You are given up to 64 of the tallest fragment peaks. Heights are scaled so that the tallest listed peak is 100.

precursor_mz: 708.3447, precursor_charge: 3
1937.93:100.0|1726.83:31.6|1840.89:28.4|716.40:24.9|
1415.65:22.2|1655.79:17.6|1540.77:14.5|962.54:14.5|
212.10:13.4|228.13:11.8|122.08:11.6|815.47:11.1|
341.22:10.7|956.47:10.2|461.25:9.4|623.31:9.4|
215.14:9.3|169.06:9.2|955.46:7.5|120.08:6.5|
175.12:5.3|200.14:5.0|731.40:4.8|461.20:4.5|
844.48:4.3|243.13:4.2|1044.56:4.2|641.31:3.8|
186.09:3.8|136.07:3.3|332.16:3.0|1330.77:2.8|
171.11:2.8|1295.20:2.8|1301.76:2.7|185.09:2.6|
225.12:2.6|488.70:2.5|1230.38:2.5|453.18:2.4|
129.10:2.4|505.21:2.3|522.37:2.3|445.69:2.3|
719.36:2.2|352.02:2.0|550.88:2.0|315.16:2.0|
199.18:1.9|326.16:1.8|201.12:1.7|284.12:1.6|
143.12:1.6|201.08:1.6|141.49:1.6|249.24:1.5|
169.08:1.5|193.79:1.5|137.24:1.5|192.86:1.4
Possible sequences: {"ANPNADASAQQAFVTNVINR, carrying a sodium ion in place of a proton (+21.982 Da) at an undetermined site": "40%"}
Assigned peaks:
ion	m/z
y1	175.12
y6	716.40
y7	815.47
y8	962.54
y15	1655.79
y16	1726.83
y17	1840.89
y18	1937.93
b2	186.09
b2-NH3	169.06
internal-IN-CO	200.14
internal-VT	201.12
internal-NP	212.10
internal-IN	228.13
internal-VTN	315.16
F immonium	120.08

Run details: Derived from Arabidopsis thaliana. Soluble leaf proteins immunoprecipitated with anti-YFP µMACS beads; TCA precipitation, microwave trypsin digestion, optional Phoenix cleanup; nanoAcquity C18 90-min gradient, Q Exactive DDA top12 HCD; MaxQuant. Sample conditions: strain: Col-0; extract: anti-YFP co-immunoprecipitate. Protein digestion was performed with trypsin. MS/MS acquired on Q Exactive. Peaks come from MaxQuant's processed lists, in which most multiply charged fragments are given as 1+.